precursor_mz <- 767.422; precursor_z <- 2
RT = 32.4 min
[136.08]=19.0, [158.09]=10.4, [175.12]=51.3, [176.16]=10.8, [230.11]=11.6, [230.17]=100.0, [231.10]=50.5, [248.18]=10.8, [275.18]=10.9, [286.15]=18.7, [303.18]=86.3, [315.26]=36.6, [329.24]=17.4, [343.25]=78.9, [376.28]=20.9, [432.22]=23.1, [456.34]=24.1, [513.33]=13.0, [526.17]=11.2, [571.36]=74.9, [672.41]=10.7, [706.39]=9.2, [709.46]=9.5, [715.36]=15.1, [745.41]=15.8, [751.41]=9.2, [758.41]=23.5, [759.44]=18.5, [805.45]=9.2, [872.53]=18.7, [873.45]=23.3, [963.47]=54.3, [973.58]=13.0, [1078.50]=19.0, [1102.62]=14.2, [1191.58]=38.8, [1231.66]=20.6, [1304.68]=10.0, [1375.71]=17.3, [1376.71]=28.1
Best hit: [TMT6plex]-IIDTSLTEEQR [99%]
PTMs: a TMT 6/10/11-plex tag on the N-terminus
Elemental formula: C62[13C]4H113N16[15N]O24
Intensity explained: 73%
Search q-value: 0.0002
Measured neutral mass: 1532.829 Da
Order not fixed by the main ion series: S5-L6
Annotated peaks: 230.17 (intact tag), 303.18 (y2), 343.25 (b1), 571.36 (b3), 963.47 (y8), 175.12 (y1), 231.10 (int TE), 1191.58 (y10), 315.26 (a1), 456.34 (b2), 758.41 (precursor-18^2), 432.22 (y3), 1231.66 (b9), 1078.50 (y9), 286.15 (y2-17), 872.53 (b6), 1102.62 (b8), 973.58 (b7), 672.41 (b4), 158.09 (y1-17)

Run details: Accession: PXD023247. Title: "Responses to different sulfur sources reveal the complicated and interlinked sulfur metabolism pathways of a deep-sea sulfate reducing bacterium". The biological source of the sample is Oceanidesulfovibrio marinus. Experimental condition: run type: fraction series; strain: CS1; material: cells. Enzyme: trypsin. Instrument and fragmentation method: Q Exactive Plus, HCD.